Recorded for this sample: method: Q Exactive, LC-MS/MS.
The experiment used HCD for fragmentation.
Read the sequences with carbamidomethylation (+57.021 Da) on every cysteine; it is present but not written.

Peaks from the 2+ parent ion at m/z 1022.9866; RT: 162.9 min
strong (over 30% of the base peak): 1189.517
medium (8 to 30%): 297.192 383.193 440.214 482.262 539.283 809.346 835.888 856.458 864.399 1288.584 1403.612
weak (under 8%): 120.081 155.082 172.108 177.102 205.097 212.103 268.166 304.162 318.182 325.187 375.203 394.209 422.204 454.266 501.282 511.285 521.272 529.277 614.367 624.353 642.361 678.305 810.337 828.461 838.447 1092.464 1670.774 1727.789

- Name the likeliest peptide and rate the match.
  GFIGPGIDVPAPDMSTGERE
Confidence: 0.99

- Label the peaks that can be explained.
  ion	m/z
y2+	304.16
y6+	678.31
y7+	809.35
y10+	1092.46
y11+	1189.52
y12+	1288.58
y13+	1403.61
y16+	1670.77
y16++	835.89
y17+	1727.79
y17++	864.40
b2+	205.10
b3+	318.18
b4+	375.20
b6+	529.28
b7+	642.36
b9+	856.46
b7-H2O+	624.35
b9-H2O+	838.45
a2+	177.10
a6+	501.28
a7+	614.37
a9+	828.46
internal GP	155.08
internal GPG	212.10
internal IGP	268.17
internal IGPG	325.19
internal PGID	383.19
internal PGIDV	482.26
immonium F	120.08

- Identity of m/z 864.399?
  The ion y17++ accounts for m/z 864.399: the last 17 residues (GPGIDVPAPDMSTGERE), charge 2+.

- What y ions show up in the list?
  y2, y6, y7, y10, y11, y12, y13, y16 and y17.

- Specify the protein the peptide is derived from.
  Glutamate dehydrogenase 1, mitochondrial (GLUD1, P00367), residues 213 to 232.

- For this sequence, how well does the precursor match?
  The error is +0.7 ppm relative to the theoretical m/z of 1022.9859.